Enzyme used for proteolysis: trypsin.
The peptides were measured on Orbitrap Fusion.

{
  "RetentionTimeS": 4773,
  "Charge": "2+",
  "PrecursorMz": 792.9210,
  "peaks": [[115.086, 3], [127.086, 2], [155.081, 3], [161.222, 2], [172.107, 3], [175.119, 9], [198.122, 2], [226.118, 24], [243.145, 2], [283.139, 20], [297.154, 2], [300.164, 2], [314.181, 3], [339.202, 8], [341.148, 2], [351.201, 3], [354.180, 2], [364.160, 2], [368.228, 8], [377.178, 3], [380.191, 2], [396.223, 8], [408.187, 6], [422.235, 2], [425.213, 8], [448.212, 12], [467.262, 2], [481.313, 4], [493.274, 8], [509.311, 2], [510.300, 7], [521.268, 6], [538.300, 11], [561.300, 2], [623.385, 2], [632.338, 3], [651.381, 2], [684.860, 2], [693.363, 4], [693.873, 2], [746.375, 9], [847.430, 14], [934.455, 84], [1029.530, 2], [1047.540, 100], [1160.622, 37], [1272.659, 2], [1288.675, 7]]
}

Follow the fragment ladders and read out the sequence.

The 2+ precursor at m/z 792.9210 corresponds to a neutral mass of 1583.827 Da.

The y-ion series, read from the C-terminus, with a start of 19.018 (water plus a proton):
y1 175.119: +156.101 = R
y3 377.178: +202.059 = perhaps A + M, or C + V, or D + S (order unknown)
y4 448.212: +71.034 = A
y5 561.300: +113.088 = L/I
y6 632.338: +71.038 = A
y7 746.375: +114.037 = N
y8 847.430: +101.055 = T
y9 934.455: +87.025 = S
y10 1047.540: +113.085 = L/I
y11 1160.622: +113.082 = L/I
y12 1288.675: +128.053 = Q
Between the last y ion and the whole peptide (MH+): 296.16 = residues left unassigned

Stepping through the b ions from the N-terminus, beginning from a proton (1.007):
b(n) 297.154: +296.147 = residues left unassigned
b(n) 425.213: +128.059 = Q
b(n) 538.300: +113.087 = L/I
b(n) 651.381: +113.081 = L/I

These singly charged ions give only part of the sequence: {296.147}QLLSTNALA{202.059}R. Mass does not tell L from I, so L stands for either.

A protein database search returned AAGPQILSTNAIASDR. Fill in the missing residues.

296.147 Da is AAGP, whose residues add up to 296.148.
202.059 Da is SD, whose residues add up to 202.059.
Its calculated mass is 1583.827 Da, and the precursor gives 1583.827.

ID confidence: 0.99
Fragment matches:
- 115.09: a2
- 127.09: int GP-CO
- 155.08: int GP
- 172.11: a3
- 175.12: y1
- 198.12: int PQ-CO
- 226.12: int PQ
- 283.14: int GPQ
- 297.15: b4
- 339.20: int PQI
- 377.18: y3
- 396.22: int GPQI
- 408.19: b5-NH3
- 425.21: b5
- 448.21: y4
- 510.30: a6
- 521.27: b6-NH3
- 538.30: b6
- 561.30: y5
- 623.39: a7
- 632.34: y6
- 651.38: b7
- 684.86: y13-NH3 2+
- 693.36: y13 2+
- 746.38: y7
- 847.43: y8
- 934.46: y9
- 1029.53: y10-H2O
- 1047.54: y10
- 1160.62: y11
- 1288.68: y12